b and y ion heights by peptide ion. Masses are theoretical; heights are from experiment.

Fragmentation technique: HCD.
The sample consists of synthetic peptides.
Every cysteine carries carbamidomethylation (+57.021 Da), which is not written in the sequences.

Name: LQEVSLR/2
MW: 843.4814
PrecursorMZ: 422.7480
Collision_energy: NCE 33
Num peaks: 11
175.1190 23 y1
237.6554 1 y4^2
242.1499 18 b2
288.2030 6 y2
366.2060 1 y6^2
371.1925 3 b3
375.2350 26 y3
474.3035 39 y4
557.2930 1 b5
603.3461 100 y5
731.4046 28 y6

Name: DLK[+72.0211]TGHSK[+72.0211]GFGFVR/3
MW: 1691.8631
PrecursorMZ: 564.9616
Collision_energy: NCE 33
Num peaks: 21
175.1190 33 y1
229.1183 20 b2
274.1874 4 y2
421.2558 6 y3
429.2344 22 b3
478.2773 33 y4
485.2613 2 y8^2
530.2820 3 b4
553.7907 48 y9^2
582.3015 31 y10^2
587.3035 1 b5
625.3456 13 y5
632.8253 67 y11^2
682.3671 66 y6
732.8834 100 y12^2
882.4832 41 y7
969.5153 97 y8
1068.5320 3 b9
1106.5741 9 y9
1163.5956 20 y10
1264.6433 7 y11

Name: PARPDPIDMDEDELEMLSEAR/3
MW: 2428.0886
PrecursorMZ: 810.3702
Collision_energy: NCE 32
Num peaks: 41
169.0972 4 b2
175.1190 23 y1
246.1561 44 y2
317.6690 8 b6^2
325.1983 19 b3
353.6812 1 y6^2
374.2110 11 b7^2
422.2510 1 b4
431.7245 36 b8^2
462.2307 61 y4
497.2448 5 b9^2
537.2780 59 b5
554.7582 32 b10^2
575.3148 65 y5
619.2795 7 b11^2
634.3307 9 b6
676.7930 30 b12^2
706.3552 72 y6
741.3143 41 b13^2
747.4148 28 b7
784.3344 1 y13^2
797.8563 10 b14^2
835.3978 100 y7
862.4418 65 b8
946.9163 1 y16^2
948.4819 26 y8
993.4822 14 b9
1077.5245 26 y9
1108.5092 17 b10
1166.5253 1 y20^2
1192.5514 19 y10
1237.5518 12 b11
1321.5940 11 y11
1352.5787 5 b12
1436.6210 9 y12
1481.6213 12 b13
1567.6615 1 y13
1594.7053 2 b14
1682.6884 1 y14
1723.7479 2 b15
1967.8726 1 b17

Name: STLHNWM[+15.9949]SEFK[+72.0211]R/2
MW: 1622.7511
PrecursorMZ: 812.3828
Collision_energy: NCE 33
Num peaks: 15
175.1190 76 y1
189.0870 27 b2
375.2350 14 y2
439.2299 77 b4
522.3035 34 y3
553.2729 62 b5
651.3461 14 y4
661.8010 89 y9^2
718.3430 15 y10^2
738.3781 67 y5
739.3522 21 b6
885.4135 36 y6
1071.4928 73 y7
1185.5358 100 y8
1322.5946 19 y9

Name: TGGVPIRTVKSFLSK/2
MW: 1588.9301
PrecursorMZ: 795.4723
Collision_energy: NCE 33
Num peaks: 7
147.1128 89 y1
159.0764 17 b2
216.0979 21 b3
315.1663 17 b4
347.2289 100 y3
412.2191 19 b5
581.3293 76 y5

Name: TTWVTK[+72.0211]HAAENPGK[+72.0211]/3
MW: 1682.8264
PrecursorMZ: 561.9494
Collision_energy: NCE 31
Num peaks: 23
110.0706 96 y1^2
187.1077 32 y3^2
203.1026 57 b2
276.1554 31 y2
373.2082 3 y3
389.1819 7 b3
448.2170 53 y8^2
488.2504 20 b4
499.2587 1 b8^2
534.7773 2 b9^2
548.2751 22 y9^2
598.7990 100 y10^2
599.2986 19 b10^2
616.2937 8 y5
648.3331 58 y11^2
687.3308 23 y6
741.3728 84 y12^2
758.3679 29 y7
791.8966 8 y13^2
895.4268 29 y8
926.4730 1 b7
1095.5430 8 y9
1196.5906 16 y10

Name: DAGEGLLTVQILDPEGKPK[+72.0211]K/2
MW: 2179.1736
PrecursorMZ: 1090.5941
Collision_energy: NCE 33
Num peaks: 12
147.1128 4 y1
187.0713 11 b2
244.0928 19 b3
347.2289 4 y2
373.1354 3 b4
430.1569 3 b5
444.2816 59 y3
572.3766 4 y4
629.3981 16 y5
656.3250 3 b7
855.4935 100 y7
970.5204 12 y8

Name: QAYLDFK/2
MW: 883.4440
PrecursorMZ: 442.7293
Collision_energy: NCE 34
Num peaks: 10
147.1128 49 y1
200.1030 5 b2
261.6497 1 y4^2
294.1812 100 y2
363.1663 3 b3
409.2082 37 y3
522.2922 28 y4
685.3555 14 y5
738.3457 1 b6
756.3926 4 y6